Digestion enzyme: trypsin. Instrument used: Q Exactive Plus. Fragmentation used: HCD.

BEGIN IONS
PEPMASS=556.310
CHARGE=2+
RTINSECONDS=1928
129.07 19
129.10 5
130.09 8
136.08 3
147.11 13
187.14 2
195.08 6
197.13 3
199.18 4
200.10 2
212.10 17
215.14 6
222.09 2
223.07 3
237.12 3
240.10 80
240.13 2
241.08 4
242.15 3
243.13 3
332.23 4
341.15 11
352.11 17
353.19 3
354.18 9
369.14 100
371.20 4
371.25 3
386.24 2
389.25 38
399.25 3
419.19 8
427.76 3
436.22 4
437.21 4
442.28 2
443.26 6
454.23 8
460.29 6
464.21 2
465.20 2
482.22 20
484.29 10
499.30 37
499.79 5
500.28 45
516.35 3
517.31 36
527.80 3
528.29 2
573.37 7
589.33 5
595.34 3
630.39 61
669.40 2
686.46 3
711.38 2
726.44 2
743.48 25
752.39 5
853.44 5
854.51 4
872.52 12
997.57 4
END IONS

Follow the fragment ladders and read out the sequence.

Precursor m/z 556.310 at 2+ works out to 1110.605 Da neutral mass.

Beginning at water plus a proton (19.018), read the y ions from the C-terminus:
y1 147.11: +128.09 = K
y? 389.25: +242.14 = a gap (could be E + L/I, or K + N, in either order)
y? 517.31: +128.06 = Q
y? 630.39: +113.08 = L/I
y? 743.48: +113.09 = L/I
y? 872.52: +129.04 = E
Mass difference, last y ion to MH+: 239.09 = a gap, left open

Starting from a proton (1.007), the b series reads from the N-terminus:
b? 240.10: +239.09 = a gap, left open
b? 369.14: +129.04 = E
b? 482.22: +113.08 = L/I

Partial sequence: [gap 239.09]ELLQ[gap 242.14]K. Mass does not tell L from I, so L stands for either.

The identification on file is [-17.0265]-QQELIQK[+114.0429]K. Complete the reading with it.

Gap 239.09 -> [-17.0265]-QQ (239.091)
Gap 242.14 -> K[+114.0429] (242.138)
The peptide's calculated mass is 1110.603 Da.

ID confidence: near certain
Fragment ions: 129.10 y_1-H2O, 130.09 y_1-NH3, 147.11 y_1, 212.10 a_2, 215.14 internal EL-CO, 222.09 b_2-H2O, 223.07 b_2-NH3, 240.10 b_2, 242.15 internal IQ, 243.13 internal EL, 341.15 a_3, 352.11 b_3-NH3, 369.14 b_3, 371.20 internal QK[+114.0429], 389.25 y_2, 427.76 y_6-H2O++, 454.23 a_4, 464.21 b_4-H2O, 465.20 b_4-NH3, 482.22 b_4, 484.29 internal IQK[+114.0429], 499.30 y_3-H2O, 500.28 y_3-NH3, 517.31 y_3, 630.39 y_4, 743.48 y_5, 854.51 y_6-H2O, 872.52 y_6